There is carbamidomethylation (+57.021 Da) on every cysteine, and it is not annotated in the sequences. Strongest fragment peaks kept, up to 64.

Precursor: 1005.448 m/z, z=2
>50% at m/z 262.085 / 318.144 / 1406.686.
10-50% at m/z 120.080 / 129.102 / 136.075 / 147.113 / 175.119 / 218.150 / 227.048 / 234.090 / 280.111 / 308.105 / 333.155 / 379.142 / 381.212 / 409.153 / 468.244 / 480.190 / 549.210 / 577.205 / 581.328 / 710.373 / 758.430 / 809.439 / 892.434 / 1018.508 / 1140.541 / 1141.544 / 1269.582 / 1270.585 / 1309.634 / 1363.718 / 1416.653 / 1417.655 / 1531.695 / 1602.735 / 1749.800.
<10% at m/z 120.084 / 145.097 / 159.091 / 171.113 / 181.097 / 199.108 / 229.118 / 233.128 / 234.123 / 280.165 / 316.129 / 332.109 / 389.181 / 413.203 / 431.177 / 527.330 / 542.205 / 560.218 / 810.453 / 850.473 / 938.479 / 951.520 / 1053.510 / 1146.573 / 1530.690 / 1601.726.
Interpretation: TCFANFESDEVELSYAK
Probability correct: 99%
Molecular formula: C88H128N20O32S
Intensity explained: 58%
Backbone bonds with an ion: 15 of 16
Source protein: Heterogeneous nuclear ribonucleoprotein U (HNRNPU, Q00839)
Location: 407-423
Peak identities: {"y1": 147.113, "y2": 218.150, "y3": 381.212, "y4": 468.244, "y5": 581.328, "y6": 710.373, "y7": 809.439, "y8": 938.479, "y9": 1053.510, "y10": 1140.541, "y11": 1269.582, "y12": 1416.653, "y13": 1530.690, "y14": 1601.726, "b2": 262.085, "b3": 409.153, "b4": 480.190, "y1-18": 129.102, "b5-17": 577.205, "a2": 234.090, "internal-EV": 229.118, "internal-CF-28": 280.111, "internal-CF": 308.105, "internal-ESD": 332.109, "internal-FAN": 333.155, "internal-CFA": 379.142, "internal-SDEV": 431.177, "Imm-F": 120.080, "Imm-Y": 136.075, "y10 iso1": 1141.544, "y11 iso1": 1270.585}

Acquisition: Taxon: Homo sapiens. These are HCD spectra.